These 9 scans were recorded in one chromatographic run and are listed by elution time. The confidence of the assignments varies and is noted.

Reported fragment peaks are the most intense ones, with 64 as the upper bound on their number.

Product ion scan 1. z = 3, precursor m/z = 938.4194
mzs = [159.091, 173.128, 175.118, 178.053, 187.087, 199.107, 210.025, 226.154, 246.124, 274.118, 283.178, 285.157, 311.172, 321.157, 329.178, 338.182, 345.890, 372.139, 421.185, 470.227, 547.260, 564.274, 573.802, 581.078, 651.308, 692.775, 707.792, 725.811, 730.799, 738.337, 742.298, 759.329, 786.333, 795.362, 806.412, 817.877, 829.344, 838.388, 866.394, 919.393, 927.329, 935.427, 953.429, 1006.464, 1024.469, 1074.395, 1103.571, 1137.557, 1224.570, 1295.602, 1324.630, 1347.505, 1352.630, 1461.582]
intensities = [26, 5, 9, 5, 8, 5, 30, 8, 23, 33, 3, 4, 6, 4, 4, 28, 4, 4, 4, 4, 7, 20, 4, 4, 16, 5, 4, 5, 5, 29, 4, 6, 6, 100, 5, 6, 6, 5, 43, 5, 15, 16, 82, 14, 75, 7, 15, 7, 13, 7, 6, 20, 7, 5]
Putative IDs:
#1 SWFGAEEHC(cam)NELGASLASAGSSPEYR isolated at M+1 - 0.99
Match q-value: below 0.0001 | Protein match: Ladderlectin (LOC106602162, A0A1S3REA7) | Location: 108-133
Fragment annotation:
m/z 175.118: y1
m/z 338.182: y2
m/z 564.274: y4
m/z 651.308: y5
m/z 738.337: y6
m/z 795.362: y7
m/z 866.394: y8
m/z 953.429: y9
m/z 1024.469: y10
m/z 1137.557: y11
m/z 1224.570: y12
m/z 1295.602: y13
m/z 1352.630: y14
m/z 274.118: b2
m/z 421.185: b3
m/z 1347.505: b11
m/z 730.799: b12++
m/z 321.157: y2-NH3
m/z 547.260: y4-NH3
m/z 935.427: y9-H2O
m/z 1006.464: y10-H2O
m/z 829.344: b15-H2O++
m/z 246.124: a2
m/z 159.091: imm(W)

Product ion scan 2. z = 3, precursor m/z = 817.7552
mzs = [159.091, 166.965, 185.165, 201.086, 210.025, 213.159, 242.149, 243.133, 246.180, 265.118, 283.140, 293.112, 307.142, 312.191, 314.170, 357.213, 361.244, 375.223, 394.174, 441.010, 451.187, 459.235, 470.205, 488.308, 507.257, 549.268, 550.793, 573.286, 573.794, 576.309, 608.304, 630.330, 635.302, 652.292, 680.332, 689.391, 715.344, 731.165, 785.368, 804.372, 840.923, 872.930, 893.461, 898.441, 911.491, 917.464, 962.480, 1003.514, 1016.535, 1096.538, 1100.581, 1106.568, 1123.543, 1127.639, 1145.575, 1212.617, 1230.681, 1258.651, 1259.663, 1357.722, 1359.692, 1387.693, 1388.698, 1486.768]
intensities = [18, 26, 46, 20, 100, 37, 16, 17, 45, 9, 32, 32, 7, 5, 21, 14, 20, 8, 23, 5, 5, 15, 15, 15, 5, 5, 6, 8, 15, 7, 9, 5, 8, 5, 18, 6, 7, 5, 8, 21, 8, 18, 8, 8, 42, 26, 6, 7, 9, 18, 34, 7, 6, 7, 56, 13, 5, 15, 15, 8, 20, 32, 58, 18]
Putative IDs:
#1 LVAELYQM(ox)ETENTHSLTLTLK isolated at M+1 - 0.65
#2 other - 0.35
Fragment annotation:
m/z 361.244: y3
m/z 1127.639: y10
m/z 1357.722: y12
m/z 1486.768: y13
m/z 213.159: b2
m/z 689.391: b6
m/z 872.930: y15-NH3++
m/z 185.165: a2

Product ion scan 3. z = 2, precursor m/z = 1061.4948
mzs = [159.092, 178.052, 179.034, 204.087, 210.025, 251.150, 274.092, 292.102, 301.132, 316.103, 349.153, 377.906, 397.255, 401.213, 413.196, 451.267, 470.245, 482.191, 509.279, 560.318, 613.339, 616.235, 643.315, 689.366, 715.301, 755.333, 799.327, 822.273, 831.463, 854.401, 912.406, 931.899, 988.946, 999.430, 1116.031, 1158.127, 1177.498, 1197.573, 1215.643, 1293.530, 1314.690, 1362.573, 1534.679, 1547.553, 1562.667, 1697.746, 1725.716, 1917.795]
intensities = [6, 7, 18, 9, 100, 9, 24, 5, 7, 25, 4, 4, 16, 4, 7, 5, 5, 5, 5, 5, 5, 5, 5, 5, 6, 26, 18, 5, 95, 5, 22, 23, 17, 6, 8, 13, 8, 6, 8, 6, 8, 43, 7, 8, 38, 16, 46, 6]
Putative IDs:
#1 C(pyrocam)LRPC(cam)EISTFDAEYHLK - 0.70
#2 other - 0.30
Fragment annotation:
m/z 397.255: y3
m/z 560.318: y4
m/z 689.366: y5
m/z 413.196: b3
m/z 799.327: b6
m/z 912.406: b7
m/z 999.430: b8
m/z 1362.573: b11
m/z 1562.667: b13
m/z 1725.716: b14
m/z 931.899: b15++

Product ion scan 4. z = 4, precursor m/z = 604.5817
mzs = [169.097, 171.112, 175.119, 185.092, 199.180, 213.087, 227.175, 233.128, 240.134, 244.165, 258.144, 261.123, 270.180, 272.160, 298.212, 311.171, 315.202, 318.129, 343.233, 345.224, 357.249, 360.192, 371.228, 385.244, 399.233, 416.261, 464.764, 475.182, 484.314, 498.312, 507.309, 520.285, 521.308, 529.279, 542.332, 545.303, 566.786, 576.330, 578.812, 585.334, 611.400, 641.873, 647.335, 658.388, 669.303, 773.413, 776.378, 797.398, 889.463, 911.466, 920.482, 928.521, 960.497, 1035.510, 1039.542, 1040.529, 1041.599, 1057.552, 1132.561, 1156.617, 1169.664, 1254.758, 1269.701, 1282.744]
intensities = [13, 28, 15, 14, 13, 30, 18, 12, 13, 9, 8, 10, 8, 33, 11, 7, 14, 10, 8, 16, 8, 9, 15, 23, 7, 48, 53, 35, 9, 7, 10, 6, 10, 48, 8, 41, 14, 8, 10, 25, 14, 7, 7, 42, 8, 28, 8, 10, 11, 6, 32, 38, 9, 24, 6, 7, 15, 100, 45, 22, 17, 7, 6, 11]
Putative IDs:
#1 RKNVITTDIQIPDFDLEAGIR isolated at M+1 - 0.99
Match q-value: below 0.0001
Fragment annotation:
m/z 175.119: y1
m/z 345.224: y3
m/z 416.261: y4
m/z 545.303: y5
m/z 658.388: y6
m/z 773.413: y7
m/z 920.482: y8
m/z 1035.510: y9
m/z 1132.561: y10
m/z 566.786: y10++
m/z 498.312: b4
m/z 611.400: b5
m/z 928.521: b8
m/z 464.764: b8++
m/z 1041.599: b9
m/z 521.308: b9++
m/z 1169.664: b10
m/z 585.334: b10++
m/z 1282.744: b11
m/z 641.873: b11++
m/z 399.233: y4-NH3
m/z 576.330: b10-H2O++
m/z 1254.758: a11
m/z 171.112: int GI
m/z 185.092: int PD-CO
m/z 213.087: int PD
m/z 318.129: int TTD
m/z 475.182: int PDFD

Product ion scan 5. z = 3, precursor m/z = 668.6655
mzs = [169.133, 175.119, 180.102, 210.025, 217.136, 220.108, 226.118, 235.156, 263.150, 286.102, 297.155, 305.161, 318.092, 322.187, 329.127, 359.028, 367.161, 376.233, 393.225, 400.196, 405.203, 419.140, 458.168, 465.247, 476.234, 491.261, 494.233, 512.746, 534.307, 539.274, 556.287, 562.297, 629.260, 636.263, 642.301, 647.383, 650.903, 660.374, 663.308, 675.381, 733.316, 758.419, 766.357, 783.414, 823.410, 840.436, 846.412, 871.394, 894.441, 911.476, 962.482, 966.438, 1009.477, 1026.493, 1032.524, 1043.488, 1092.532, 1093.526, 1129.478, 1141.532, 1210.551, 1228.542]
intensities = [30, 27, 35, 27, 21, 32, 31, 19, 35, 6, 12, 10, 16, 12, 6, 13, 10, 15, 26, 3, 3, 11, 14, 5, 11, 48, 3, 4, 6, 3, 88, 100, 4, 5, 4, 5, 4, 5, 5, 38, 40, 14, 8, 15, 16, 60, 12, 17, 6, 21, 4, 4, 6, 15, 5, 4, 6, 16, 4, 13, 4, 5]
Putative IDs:
#1 (+26)-VHLDAITSDDAGNIYAFR - 0.90
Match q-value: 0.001 | Protein match: Hemopexin (hpxa, A0A1S3PQV6) | Location: 262-279
Fragment annotation:
m/z 175.119: y1
m/z 322.187: y2
m/z 393.225: y3
m/z 556.287: y4
m/z 783.414: y6
m/z 840.436: y7
m/z 911.476: y8
m/z 1026.493: y9
m/z 1141.532: y10
m/z 263.150: b2
m/z 376.233: b3
m/z 491.261: b4
m/z 562.297: b5
m/z 675.381: b6
m/z 305.161: y2-NH3
m/z 823.410: y7-NH3
m/z 894.441: y8-NH3
m/z 1009.477: y9-NH3
m/z 1210.551: y11-H2O
m/z 758.419: b7-H2O
m/z 235.156: a2
m/z 647.383: a6
m/z 318.092: int SDD
m/z 419.140: int TSDD

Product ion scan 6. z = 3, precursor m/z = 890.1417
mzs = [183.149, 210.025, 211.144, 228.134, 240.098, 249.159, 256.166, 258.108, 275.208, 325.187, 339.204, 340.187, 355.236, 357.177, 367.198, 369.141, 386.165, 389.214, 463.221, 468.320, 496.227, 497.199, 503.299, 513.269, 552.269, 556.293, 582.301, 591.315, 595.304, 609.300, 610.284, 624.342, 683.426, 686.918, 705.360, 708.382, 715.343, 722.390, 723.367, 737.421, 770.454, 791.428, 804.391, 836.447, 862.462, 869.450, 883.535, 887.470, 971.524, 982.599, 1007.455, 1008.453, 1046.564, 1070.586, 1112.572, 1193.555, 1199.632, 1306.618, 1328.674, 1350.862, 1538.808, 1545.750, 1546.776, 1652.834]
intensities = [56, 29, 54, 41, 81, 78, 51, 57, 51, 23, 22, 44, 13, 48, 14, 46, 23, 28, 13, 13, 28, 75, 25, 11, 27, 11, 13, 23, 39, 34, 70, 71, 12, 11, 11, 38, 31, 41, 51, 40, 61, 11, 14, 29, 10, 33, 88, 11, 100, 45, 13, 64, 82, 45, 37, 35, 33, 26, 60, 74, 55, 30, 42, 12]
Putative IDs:
#1 QQEQILFKNPLEEVSFISFDKK isolated at M+1 - 0.98
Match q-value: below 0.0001 | Protein match: C3/C5 convertase (LOC106563698, A0A1S3L2E5) | Location: 613-634
Fragment annotation:
m/z 275.208: y2
m/z 624.342: y5
m/z 737.421: y6
m/z 971.524: y8
m/z 1070.586: y9
m/z 1199.632: y10
m/z 1328.674: y11
m/z 1538.808: y13
m/z 1652.834: y14
m/z 386.165: b3
m/z 887.470: b7
m/z 591.315: y10-H2O++
m/z 240.098: b2-NH3
m/z 369.141: b3-NH3
m/z 497.199: b4-NH3
m/z 609.300: b5-H2O
m/z 610.284: b5-NH3
m/z 722.390: b6-H2O
m/z 723.367: b6-NH3
m/z 869.450: b7-H2O
m/z 1112.572: b9-NH3
m/z 556.293: b9-H2O++
m/z 183.149: int PL-CO
m/z 211.144: int PL
m/z 258.108: int QE
m/z 325.187: int NPL
m/z 340.187: int PLE
m/z 355.236: int QIL
m/z 463.221: int EVSF
m/z 503.299: int LFKN

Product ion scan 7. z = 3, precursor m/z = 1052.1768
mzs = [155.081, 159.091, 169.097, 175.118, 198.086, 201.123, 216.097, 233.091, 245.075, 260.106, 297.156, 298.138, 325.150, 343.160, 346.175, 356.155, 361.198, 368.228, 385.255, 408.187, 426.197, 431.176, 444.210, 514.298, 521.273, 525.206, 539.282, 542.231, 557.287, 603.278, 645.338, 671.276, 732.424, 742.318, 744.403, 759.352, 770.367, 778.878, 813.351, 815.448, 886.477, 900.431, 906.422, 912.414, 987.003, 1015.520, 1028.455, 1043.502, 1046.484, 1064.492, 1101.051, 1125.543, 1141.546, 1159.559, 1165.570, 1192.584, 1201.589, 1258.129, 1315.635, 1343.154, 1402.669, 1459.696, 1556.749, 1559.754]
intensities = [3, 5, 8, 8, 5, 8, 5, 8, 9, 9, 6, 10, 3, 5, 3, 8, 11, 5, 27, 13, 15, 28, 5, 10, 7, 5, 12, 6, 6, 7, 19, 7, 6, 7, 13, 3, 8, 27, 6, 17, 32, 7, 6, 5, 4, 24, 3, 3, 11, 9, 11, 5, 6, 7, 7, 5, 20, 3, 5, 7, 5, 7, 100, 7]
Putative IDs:
#1 EVNTLSDFGTLYSAVPGSNWEAAVMEPLR isolated at M+1 - 0.99
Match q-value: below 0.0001 | Protein match: Transferrin receptor protein 1 (tfr1a, A0A1S3QWQ7) | Location: 510-538
Fragment annotation:
m/z 175.118: y1
m/z 385.255: y3
m/z 514.298: y4
m/z 645.338: y5
m/z 744.403: y6
m/z 815.448: y7
m/z 886.477: y8
m/z 1015.520: y9
m/z 1201.589: y10
m/z 1315.635: y11
m/z 1402.669: y12
m/z 1459.696: y13
m/z 1556.749: y14
m/z 778.878: y14++
m/z 343.160: b3
m/z 444.210: b4
m/z 557.287: b5
m/z 759.352: b7
m/z 906.422: b8
m/z 1064.492: b10
m/z 368.228: y3-NH3
m/z 770.367: y14-NH3++
m/z 325.150: b3-H2O
m/z 426.197: b4-H2O
m/z 539.282: b5-H2O
m/z 742.318: b7-NH3
m/z 1046.484: b10-H2O
m/z 1159.559: b11-H2O
m/z 201.123: a2
m/z 155.081: int PG
m/z 198.086: int NT-H2O
m/z 216.097: int NT
m/z 356.155: int PGSN
m/z 542.231: int PGSNW
m/z 671.276: int PGSNWE
m/z 159.091: imm(W)

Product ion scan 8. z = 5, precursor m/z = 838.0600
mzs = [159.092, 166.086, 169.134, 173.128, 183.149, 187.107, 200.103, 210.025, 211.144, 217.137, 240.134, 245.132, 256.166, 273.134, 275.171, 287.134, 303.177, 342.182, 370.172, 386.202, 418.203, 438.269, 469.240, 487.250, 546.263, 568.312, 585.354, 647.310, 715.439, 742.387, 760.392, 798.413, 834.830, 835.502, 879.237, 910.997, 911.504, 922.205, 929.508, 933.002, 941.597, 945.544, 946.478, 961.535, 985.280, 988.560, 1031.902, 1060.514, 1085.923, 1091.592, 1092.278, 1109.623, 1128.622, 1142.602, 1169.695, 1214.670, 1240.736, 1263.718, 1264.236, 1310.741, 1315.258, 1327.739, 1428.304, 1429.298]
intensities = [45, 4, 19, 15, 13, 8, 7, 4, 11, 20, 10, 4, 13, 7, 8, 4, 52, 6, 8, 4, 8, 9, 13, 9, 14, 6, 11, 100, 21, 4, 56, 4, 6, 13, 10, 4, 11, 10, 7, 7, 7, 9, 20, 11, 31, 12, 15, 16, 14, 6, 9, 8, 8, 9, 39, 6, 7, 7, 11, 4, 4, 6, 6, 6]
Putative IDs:
#1 VSAQTVETTSYVLLTGLIKAKHNYALPIINWLTQDQR isolated at M+1 - 0.80
#2 VSAQTVETTSYVLLTGLIKAKHN(deam)YALPIINWLTQDQR - 0.05
Deamidation and a 13C precursor both add about 1 Da.
Protein match: Complement C5 isoform X1 (c5, A0A1S3PRG9) | Location: 1258-1294
Fragment annotation for the first candidate:
m/z 303.177: y2
m/z 418.203: y3
m/z 546.263: y4
m/z 647.310: y5
m/z 760.392: y6
m/z 946.478: y7
m/z 1060.514: y8
m/z 187.107: b2
m/z 386.202: b4
m/z 487.250: b5
m/z 742.387: y6-H2O
m/z 240.134: b3-H2O
m/z 469.240: b5-H2O
m/z 568.312: b6-H2O
m/z 183.149: int LP-CO
m/z 200.103: int AQ
m/z 211.144: int LP
m/z 287.134: int SAQ
m/z 438.269: int PIIN
m/z 159.092: imm(W)

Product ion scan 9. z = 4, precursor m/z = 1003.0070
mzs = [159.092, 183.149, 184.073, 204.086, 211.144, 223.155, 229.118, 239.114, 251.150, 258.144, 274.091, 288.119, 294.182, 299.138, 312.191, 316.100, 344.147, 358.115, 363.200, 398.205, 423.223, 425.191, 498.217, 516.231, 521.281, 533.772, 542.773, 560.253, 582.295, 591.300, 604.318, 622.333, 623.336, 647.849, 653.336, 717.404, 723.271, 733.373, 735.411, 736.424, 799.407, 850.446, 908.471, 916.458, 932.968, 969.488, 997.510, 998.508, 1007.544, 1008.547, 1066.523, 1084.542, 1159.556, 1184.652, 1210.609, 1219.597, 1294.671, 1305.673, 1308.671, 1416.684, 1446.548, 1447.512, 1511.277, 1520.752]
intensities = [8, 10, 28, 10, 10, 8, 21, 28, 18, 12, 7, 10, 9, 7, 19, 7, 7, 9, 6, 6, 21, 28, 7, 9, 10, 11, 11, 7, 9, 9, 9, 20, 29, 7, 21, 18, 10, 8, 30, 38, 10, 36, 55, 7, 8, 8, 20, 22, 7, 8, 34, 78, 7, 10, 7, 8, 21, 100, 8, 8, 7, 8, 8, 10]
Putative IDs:
#1 HIAQATIDFSPLTSLTADVEIDM(ox)SQPSNVGDISLFEK isolated at M+3 - 0.90
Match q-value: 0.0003
Fragment annotation:
m/z 423.223: y3
m/z 623.336: y5
m/z 736.424: y6
m/z 908.471: y8
m/z 1007.544: y9
m/z 1305.673: y12
m/z 653.336: y12++
m/z 1520.752: y14
m/z 251.150: b2
m/z 521.281: b5
m/z 622.333: b6
m/z 735.411: b7
m/z 850.446: b8
m/z 997.510: b9
m/z 1084.542: b10
m/z 542.773: b10++
m/z 591.300: b11++
m/z 1294.671: b12
m/z 647.849: b12++
m/z 258.144: y2-H2O
m/z 1416.684: y13-NH3
m/z 604.318: b6-H2O
m/z 717.404: b7-H2O
m/z 1066.523: b10-H2O
m/z 533.772: b10-H2O++
m/z 582.295: b11-H2O++
m/z 733.373: b14-NH3++
m/z 932.968: b18-H2O++
m/z 223.155: a2
m/z 183.149: int PL-CO
m/z 211.144: int PL
m/z 229.118: int ID
m/z 288.119: int TAD
m/z 294.182: int PLT-H2O
m/z 312.191: int PLT
m/z 344.147: int DVE
m/z 398.205: int PSNV
m/z 998.508: b9 isotope
m/z 1008.547: y9 isotope

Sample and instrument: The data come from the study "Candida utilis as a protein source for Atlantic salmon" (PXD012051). The sample analysed here came from Salmo salar. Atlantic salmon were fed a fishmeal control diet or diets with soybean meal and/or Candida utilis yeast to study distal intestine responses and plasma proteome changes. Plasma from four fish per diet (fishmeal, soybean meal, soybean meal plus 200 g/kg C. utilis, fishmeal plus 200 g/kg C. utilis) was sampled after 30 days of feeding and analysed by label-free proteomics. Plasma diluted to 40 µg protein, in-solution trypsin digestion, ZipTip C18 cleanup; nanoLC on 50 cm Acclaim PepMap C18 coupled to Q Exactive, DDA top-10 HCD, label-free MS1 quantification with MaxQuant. Conditions of this sample: material: blood plasma. Proteins were digested with trypsin. The measurements were made on Q Exactive.